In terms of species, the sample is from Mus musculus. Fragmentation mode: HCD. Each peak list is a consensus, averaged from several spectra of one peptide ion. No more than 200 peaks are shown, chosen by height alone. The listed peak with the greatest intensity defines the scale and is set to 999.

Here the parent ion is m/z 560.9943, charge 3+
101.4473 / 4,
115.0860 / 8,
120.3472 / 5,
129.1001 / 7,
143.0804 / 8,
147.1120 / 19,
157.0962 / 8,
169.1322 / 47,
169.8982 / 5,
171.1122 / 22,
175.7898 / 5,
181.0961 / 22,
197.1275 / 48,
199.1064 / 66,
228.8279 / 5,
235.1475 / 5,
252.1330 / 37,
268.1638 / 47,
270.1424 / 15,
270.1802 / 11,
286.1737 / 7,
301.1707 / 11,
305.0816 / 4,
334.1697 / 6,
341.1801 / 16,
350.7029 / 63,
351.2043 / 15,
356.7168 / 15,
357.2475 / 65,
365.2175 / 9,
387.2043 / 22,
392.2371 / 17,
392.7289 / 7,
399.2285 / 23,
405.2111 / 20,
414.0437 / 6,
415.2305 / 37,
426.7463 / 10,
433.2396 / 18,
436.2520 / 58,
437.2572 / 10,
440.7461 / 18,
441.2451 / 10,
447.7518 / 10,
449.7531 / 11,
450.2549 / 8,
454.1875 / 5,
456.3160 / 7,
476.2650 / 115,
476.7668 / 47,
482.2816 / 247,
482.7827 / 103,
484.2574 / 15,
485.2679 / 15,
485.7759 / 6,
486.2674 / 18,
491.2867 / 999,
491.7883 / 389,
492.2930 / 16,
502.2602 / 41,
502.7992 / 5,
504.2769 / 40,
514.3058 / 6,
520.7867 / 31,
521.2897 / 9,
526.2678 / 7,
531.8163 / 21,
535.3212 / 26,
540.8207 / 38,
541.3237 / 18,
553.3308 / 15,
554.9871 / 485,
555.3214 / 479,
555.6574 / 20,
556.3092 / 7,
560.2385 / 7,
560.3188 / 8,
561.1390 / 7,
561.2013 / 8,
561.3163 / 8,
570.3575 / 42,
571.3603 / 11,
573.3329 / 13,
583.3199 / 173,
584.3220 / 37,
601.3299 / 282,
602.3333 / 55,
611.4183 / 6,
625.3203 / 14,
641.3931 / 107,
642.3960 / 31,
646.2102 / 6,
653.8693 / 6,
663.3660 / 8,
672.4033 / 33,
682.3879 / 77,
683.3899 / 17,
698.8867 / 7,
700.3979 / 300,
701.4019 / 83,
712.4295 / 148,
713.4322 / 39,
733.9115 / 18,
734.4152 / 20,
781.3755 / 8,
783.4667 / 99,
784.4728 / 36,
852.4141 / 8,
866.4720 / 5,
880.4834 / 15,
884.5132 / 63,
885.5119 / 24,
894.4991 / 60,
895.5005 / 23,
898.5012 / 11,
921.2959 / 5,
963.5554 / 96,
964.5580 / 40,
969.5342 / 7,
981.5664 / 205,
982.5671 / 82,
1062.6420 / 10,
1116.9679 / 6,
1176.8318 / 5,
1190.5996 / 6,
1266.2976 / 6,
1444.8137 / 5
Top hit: PVAFSVVPTAAANVPLK
Reliability: confident, 99%
Modified residues: none
Bonds covered: 14 of 16
Taxon: Mus musculus
Stretches of unproven order: P1-V2, P15-L16
Peak labels:
ion	m/z
y10^2	491.29
precursor-H2O^3	554.99
precursor-H2O^3+i	555.32
y10^2+i	491.79
b7	700.40
b6	601.33
y10-H2O^2	482.28
y10	981.57
b6-H2O	583.32
y7	712.43
y6	641.39
y10-H2O^2+i	482.78
y8	783.47
y10-H2O	963.56
b7+i	701.40
y10+i	982.57
b7-H2O	682.39
internal PT	199.11
y3	357.25
y9	884.51
b6+i	602.33
b2	197.13
a2	169.13
b3	268.16
y5	570.36
b5	502.26
y10-H2O+i	964.56
y7+i	713.43
y11^2	540.82
internal PTA-H2O	252.13
b6-H2O+i	584.32
b4	415.23
y8+i	784.47
a7	672.40
y6+i	642.40
y9+i	885.51
internal VA	171.11
internal PT-H2O	181.10
y11-H2O^2	531.82
internal VAFS	405.21
precursor-H2O^3+2i	555.66
y15-NH3^2	734.42
y1	147.11
internal FSVV	433.24
y11^2+i	541.32
y15-H2O^2	733.91
b7-H2O+i	683.39
y8^2	392.24
internal PTAA	341.18
y10^2+2i	492.29
b5-H2O	484.26
y7^2	356.72
b9-H2O	880.48
y5-NH3	553.33
internal PTA	270.14
a6	573.33
b9	898.50
y5+i	571.36
internal AA-CO	115.09
internal AA	143.08
internal SVV	286.17
b10	969.53
y1-H2O	129.10
y4	456.32
y14-NH3^2	698.89
internal FSV	334.17